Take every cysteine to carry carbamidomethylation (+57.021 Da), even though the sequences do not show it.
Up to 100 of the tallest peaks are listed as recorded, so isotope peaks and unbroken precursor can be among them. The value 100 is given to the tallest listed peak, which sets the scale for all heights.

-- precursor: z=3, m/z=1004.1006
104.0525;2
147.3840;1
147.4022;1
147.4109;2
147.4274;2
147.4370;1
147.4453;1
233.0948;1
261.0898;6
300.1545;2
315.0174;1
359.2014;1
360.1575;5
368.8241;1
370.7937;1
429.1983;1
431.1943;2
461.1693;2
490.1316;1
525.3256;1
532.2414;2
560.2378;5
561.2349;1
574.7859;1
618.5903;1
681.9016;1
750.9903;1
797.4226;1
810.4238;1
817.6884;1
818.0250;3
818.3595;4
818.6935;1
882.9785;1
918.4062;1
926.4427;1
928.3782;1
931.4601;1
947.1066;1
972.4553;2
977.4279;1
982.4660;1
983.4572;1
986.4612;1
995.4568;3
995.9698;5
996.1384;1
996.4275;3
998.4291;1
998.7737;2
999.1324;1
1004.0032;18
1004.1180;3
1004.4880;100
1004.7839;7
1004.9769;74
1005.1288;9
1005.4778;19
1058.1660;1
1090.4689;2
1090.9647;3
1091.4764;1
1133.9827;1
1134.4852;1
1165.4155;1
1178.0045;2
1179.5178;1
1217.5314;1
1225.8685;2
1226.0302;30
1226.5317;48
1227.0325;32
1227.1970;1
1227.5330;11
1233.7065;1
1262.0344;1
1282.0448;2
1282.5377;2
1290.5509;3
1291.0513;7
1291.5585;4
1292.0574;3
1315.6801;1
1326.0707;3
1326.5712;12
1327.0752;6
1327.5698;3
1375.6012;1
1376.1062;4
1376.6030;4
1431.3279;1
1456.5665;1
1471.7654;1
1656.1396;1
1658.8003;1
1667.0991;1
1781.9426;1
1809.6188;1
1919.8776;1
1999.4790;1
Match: MEVAEPSSPTEEEEEEEEHSAEPRPR
Match confidence: probable
Modifications: none | Formula: C122H188N34O53S | Calculated mass: 3009.2782 Da | Precursor mass error: +0.6 ppm | Precursor neutral mass: 3009.280 Da
Peak labels: immonium M = 104.0525 | a2 = 233.0948 | b2 = 261.0898 | internal-EVA = 300.1545 | b3 = 360.1575 | internal-EVAE = 429.1983 | b4 = 431.1943 | y4 = 525.3256 | a5 = 532.2414 | b5 = 560.2378 | precursor-NH3³⁺ = 998.4291 | y18²⁺ = 1090.4689 | y18²⁺ isotope = 1090.9647 | y19²⁺ = 1133.9827 | y19²⁺ isotope = 1134.4852 | y21²⁺ = 1226.0302 | y21²⁺ isotope = 1226.5317 | y21²⁺ 2nd isotope = 1227.0325 | y21²⁺ 3rd isotope = 1227.5330 | y22-NH3²⁺ = 1282.0448 | y22-NH3²⁺ isotope = 1282.5377 | y22²⁺ = 1290.5509 | y22²⁺ isotope = 1291.0513 | y22²⁺ 2nd isotope = 1291.5585 | y22²⁺ 3rd isotope = 1292.0574 | y23²⁺ = 1326.0707 | y24²⁺ = 1375.6012

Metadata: Which fragmentation method? HCD. These are synthetic peptides, not a digest.